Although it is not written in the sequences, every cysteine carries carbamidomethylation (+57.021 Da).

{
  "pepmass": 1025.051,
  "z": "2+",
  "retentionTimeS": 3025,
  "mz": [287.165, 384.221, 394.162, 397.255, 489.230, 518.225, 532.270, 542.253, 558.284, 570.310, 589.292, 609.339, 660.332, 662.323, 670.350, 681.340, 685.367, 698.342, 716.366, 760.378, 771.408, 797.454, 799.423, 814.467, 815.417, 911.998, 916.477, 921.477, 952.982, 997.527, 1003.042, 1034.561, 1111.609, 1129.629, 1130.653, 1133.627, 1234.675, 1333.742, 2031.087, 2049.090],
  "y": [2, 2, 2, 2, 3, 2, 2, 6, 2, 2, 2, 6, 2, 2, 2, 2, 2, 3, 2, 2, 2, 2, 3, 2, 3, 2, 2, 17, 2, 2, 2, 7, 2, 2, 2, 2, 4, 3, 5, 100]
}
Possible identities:
#1 GVASSGTGVVTVLPSQPHDIK (90%)
Molecular formula: C89H149N25O30 | Explained intensity: 72% | Backbone bonds with an ion: 6 of 20 | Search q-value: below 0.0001 | Precursor neutral mass: 2048.087 Da | Order taken from the database: G1-V9, P14-Q16, P17-K21
Interpreted peaks:
542.253 → b7-H2O+
609.339 → y5+
698.342 → b9-H2O+
815.417 → b10+
916.477 → b11+
921.477 → y8+
997.527 → b12-H2O+
1034.561 → y9+
1133.627 → y10+
1234.675 → y11+
1333.742 → y12+
2049.090 → parent+

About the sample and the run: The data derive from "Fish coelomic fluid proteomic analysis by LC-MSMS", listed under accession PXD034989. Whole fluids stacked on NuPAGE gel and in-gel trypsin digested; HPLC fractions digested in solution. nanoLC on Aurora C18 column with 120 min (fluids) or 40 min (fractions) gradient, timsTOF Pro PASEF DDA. The proteins had been digested by trypsin. The experiment used timsTOF Pro as its mass spectrometer.